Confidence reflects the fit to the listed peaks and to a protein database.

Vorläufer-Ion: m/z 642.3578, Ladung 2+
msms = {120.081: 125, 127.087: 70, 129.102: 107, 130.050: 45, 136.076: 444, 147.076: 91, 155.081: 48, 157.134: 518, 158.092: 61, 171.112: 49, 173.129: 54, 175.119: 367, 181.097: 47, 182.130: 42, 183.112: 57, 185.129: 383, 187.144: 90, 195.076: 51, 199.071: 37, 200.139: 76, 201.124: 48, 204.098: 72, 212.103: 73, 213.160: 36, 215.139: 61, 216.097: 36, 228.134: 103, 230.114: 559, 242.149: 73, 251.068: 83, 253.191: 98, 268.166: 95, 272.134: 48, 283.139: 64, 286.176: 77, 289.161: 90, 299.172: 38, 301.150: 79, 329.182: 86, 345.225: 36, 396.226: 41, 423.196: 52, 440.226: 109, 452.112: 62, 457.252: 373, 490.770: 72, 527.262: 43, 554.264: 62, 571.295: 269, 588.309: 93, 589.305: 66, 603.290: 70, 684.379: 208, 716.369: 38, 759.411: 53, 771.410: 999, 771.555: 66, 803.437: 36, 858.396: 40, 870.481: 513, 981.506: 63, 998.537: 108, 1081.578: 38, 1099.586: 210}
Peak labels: y7 at 771.410, int(TQ) at 230.114, a2 at 157.134, y8 at 870.481, b2 at 185.129, y4 at 457.252, y1 at 175.119, y5 at 571.295, y10 at 1099.586, y6 at 684.379, y4-17 at 440.226, y9 at 998.537, int(QV) at 228.134, b3-18 at 268.166, int(IT-28) at 187.144, y2 at 289.161, int(TQV) at 329.182, b3 at 286.176, int(QV-28) at 200.139, int(NP) at 212.103, y9-18^2 at 490.770, int(NPA) at 283.139, y9-17 at 981.506, y5-17 at 554.264, y1-17 at 158.092, int(IT) at 215.139, int(SL-18) at 183.112, int(SL-28) at 173.129, int(SL) at 201.124, y2-17 at 272.134, b4-18 at 396.226, y10-18 at 1081.578
Assignment: AITQVSLNPANR (prob. 0.99)
Modified residues: none | Chemical formula: C54H94N18O18 | Monoisotopic mass: 1282.6993 Da | Error: +1.3 ppm | Share of listed intensity explained: 72% | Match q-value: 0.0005 | Protein match: WD repeat-containing protein 75 second beta-propeller domain-containing protein (PTSG_04612, F2U7X8) | Order not shown by the fragments: A1-I2, P9-A10

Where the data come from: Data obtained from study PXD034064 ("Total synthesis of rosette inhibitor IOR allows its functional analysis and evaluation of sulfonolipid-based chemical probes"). Proteolysis was carried out with trypsin.